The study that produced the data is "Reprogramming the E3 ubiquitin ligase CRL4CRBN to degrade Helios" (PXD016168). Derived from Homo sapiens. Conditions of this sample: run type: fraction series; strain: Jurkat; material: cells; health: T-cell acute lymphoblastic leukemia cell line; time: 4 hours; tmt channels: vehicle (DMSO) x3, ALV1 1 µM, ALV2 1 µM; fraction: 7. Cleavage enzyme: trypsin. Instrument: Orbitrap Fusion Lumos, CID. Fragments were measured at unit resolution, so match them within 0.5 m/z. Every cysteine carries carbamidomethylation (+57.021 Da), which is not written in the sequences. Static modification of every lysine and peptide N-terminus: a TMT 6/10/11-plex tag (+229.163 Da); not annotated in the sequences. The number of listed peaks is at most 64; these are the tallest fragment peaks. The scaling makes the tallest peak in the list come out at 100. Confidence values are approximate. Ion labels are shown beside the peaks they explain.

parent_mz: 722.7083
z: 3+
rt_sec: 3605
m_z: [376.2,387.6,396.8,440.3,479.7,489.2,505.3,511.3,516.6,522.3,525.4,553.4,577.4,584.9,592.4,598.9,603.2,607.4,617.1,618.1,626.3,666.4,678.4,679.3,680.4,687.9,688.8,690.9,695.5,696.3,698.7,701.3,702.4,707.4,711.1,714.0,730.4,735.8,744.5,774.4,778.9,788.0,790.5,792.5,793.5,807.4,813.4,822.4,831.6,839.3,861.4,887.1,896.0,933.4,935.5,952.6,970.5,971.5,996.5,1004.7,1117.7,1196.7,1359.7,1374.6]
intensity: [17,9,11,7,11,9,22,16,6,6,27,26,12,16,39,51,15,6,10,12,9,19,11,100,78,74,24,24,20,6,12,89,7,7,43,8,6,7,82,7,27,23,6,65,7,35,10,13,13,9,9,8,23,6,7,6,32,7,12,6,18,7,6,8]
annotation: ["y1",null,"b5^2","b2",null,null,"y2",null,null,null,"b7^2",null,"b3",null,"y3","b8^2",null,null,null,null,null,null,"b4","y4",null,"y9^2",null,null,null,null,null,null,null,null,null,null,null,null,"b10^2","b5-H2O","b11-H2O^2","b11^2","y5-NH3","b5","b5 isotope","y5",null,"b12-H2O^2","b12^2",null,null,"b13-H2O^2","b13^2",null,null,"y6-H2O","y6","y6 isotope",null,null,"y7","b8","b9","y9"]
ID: PIHTNPCFYQSSEK [99%]
Calculated mass: 2165.0981 Da
Precursor error: +2.3 ppm
Explained intensity: 58%
Cleavages seen: 11 of 13
From protein: Aprataxin and PNK-like factor (APLF, Q8IW19)
Position in protein: 56-69
Protein's organism: Homo sapiens
Precursor neutral mass: 2165.103 Da
Order not shown by the fragments: P1-I2, P6-C7